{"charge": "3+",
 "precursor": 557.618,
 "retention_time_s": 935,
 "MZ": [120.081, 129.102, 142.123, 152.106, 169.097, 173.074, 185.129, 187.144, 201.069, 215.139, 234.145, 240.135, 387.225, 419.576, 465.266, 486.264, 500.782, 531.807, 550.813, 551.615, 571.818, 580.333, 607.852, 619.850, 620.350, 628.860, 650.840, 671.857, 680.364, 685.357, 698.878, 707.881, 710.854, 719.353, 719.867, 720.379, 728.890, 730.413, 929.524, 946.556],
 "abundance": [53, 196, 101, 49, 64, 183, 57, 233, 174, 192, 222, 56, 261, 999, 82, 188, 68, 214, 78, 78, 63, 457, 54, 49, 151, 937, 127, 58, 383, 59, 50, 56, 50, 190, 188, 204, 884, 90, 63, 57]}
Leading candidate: ELRDKFFKEEDSK, 0.60; else other, 0.40
Neutral mass: 1669.832 Da
Marked peaks: imm. F at 120.08, y1-H2O at 129.10, a2 at 215.14, y2 at 234.15, precursor-H2O+++ at 551.62, b11-NH3++ at 710.85, b11++ at 719.35

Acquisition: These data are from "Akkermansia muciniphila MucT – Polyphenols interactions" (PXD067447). The sample analysed here came from Akkermansia muciniphila ATCC BAA-835. Recorded for this sample: strain: MucT (ATCC BAA-835); material: cells; medium: basal medium; treatment: vehicle control; time: 12 h. The digest was prepared with trypsin. The instrument in this experiment was Orbitrap Exploris 480; ions were fragmented by HCD.